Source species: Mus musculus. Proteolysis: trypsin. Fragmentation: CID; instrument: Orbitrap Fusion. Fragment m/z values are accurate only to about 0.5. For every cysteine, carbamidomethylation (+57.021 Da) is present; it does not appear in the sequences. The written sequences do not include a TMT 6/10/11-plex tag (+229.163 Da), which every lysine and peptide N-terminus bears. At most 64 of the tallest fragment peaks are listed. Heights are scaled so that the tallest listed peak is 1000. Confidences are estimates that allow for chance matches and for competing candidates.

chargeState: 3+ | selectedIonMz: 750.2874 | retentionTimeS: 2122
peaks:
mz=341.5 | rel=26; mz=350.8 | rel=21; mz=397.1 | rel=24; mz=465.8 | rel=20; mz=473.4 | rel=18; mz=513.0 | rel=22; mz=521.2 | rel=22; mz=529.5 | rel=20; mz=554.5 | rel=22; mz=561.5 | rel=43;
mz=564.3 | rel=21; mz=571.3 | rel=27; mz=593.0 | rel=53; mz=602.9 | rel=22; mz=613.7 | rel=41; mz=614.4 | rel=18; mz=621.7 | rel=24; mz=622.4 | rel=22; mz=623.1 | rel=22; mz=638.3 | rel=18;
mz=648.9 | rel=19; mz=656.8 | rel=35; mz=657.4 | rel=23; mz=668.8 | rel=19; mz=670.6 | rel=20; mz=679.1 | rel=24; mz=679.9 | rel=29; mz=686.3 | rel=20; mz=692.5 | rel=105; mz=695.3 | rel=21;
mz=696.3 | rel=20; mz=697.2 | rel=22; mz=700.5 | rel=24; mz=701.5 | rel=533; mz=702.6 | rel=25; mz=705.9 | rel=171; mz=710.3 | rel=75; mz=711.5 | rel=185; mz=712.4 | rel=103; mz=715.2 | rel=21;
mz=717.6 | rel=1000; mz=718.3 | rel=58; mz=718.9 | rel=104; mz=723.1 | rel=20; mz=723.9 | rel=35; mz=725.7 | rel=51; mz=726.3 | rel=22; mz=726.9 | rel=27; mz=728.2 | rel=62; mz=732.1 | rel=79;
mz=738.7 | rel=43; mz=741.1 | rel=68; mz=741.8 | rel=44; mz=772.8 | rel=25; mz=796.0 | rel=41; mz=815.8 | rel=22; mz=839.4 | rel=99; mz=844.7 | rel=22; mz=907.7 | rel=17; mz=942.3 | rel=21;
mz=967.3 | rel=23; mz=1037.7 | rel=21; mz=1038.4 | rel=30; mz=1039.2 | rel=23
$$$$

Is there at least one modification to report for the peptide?
Yes. Modification list: phosphorylation on S9.

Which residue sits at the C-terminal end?
R, that is, arginine.

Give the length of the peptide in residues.
18 residues long.

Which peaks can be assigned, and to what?
571.3 y5 | 700.5 y6 +E | 705.9 y13^2+ | 839.4 b5 | 656.8 y13-H3PO4^2+

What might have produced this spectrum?
1) SEDYDAGGS(ph)QDDEGSHDR: 99%

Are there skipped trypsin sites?
Missed cleavages: none.

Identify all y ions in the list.
y5, y6 and y13.

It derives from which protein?
BTB/POZ domain-containing protein 8 (Btbd8, D3YUB6), residues 1226 to 1243; the same sequence is also encoded elsewhere (other genes: 1).

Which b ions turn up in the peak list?
b5.